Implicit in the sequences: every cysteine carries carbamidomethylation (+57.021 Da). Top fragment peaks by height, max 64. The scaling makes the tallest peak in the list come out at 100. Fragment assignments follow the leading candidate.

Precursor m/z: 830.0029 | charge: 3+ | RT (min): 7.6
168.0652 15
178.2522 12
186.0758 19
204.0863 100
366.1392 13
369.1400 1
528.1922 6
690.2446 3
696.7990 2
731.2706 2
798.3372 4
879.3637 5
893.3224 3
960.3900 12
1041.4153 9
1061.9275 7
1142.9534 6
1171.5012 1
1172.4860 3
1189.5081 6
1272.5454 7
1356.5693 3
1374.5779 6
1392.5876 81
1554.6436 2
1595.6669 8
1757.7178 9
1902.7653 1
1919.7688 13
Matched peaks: no assignments
Assignment: no peptide assigned
Measured neutral mass: 2486.987 Da

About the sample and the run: The analysed material came from Homo sapiens. Experimental condition: material: blood plasma IgG; clinical group: healthy control. Proteolysis was carried out with trypsin. Fragmentation was carried out by HCD, with Orbitrap Fusion Lumos as the instrument.